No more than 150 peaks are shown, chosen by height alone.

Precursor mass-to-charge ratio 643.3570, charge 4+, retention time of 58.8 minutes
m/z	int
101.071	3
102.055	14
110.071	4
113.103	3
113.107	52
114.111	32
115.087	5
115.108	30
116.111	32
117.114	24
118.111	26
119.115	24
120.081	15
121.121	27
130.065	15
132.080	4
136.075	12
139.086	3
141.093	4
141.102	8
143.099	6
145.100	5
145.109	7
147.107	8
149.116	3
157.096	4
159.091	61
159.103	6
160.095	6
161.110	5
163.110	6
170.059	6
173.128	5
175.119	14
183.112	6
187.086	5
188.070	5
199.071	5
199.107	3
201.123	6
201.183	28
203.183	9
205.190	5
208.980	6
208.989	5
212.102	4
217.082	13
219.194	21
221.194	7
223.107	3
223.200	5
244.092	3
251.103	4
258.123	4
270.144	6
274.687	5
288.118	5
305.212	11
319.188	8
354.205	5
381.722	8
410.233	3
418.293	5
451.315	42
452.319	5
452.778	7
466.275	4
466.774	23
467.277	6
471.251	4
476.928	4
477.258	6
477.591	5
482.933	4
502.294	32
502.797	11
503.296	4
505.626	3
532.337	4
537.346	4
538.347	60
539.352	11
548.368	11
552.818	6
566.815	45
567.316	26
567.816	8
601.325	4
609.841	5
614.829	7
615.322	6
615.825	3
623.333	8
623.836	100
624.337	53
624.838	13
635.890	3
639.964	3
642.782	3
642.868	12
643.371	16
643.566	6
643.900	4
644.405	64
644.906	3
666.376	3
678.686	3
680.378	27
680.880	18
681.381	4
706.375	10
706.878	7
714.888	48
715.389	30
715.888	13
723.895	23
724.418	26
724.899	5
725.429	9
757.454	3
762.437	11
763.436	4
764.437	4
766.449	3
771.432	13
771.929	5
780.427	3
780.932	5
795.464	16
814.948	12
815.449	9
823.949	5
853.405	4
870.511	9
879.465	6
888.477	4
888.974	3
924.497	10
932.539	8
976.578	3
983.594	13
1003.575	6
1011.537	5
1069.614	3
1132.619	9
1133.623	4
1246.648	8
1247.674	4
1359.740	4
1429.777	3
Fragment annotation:
y1 451.315
y2 538.347
y3 724.418
y4 795.464
y5 924.497
y6 1011.537
b4 762.437
b4++ 381.722
b5++ 410.233
b6 932.539
b6++ 466.774
b7 1003.575
b7++ 502.294
b8 1132.619
b8++ 566.815
b9 1246.648
b9++ 623.836
b10 1359.740
b10++ 680.378
b11++ 723.895
b12++ 780.427
b13++ 823.949
b14++ 888.477
y3-NH3++ 354.205
b9-H2O++ 614.829
b9-NH3++ 615.322
b11-H2O++ 714.888
b12-H2O++ 771.432
b13-H2O++ 814.948
b14-H2O++ 879.465
int(LS-CO) 173.128
int(LS-H2O) 183.112
int(SE-H2O) 199.071
int(LS) 201.123
int(SE) 217.082
int(EN) 244.092
int(AW) 258.123
int(SEA) 288.118
imm E 102.055
imm W 159.091
cleaved tag 305.212
reporter 113.103
reporter 113.107
reporter 114.111
reporter 115.108
reporter 116.111
reporter 117.114
reporter 118.111
reporter 119.115
reporter 121.121
imm W isotope 160.095
y1 isotope 452.319
b6++ isotope 467.277
b7++ isotope 502.797
b7++ 2nd isotope 503.296
y2 isotope 539.352
b8++ isotope 567.316
b8++ 2nd isotope 567.816
b9-NH3++ isotope 615.825
b9++ isotope 624.337
b9++ 2nd isotope 624.838
b10++ isotope 680.880
b10++ 2nd isotope 681.381
b11-H2O++ isotope 715.389
b11-H2O++ 2nd isotope 715.888
b4 isotope 763.436
b4 2nd isotope 764.437
b12-H2O++ isotope 771.929
b12++ isotope 780.932
b13-H2O++ isotope 815.449
b14++ isotope 888.974
b8 isotope 1133.623
Proposed peptides:
1. [iTRAQ8plex]-RVSN[Deamidated]GLAENLSLSEAWSK[iTRAQ8plex] | probable
PTMs: an iTRAQ 8-plex tag on the N-terminus, deamidation on N4 and an iTRAQ 8-plex tag on K18; Chemical formula: C98[13C]14H184N30[15N]2O36; Mass error: +1.1 ppm; Intensity explained: 69%; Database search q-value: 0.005; Residues the ladder does not order: R1-N4

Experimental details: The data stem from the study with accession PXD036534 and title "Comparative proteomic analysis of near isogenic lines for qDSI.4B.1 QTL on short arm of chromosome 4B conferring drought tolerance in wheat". Material from Triticum aestivum was analysed. Conditions of this sample: strain: near-isogenic line pair qDSI.4B.1-8; material: flag leaf; time: 7 days after anthesis; fraction: 8. Digested with trypsin. The data come from Q Exactive HF.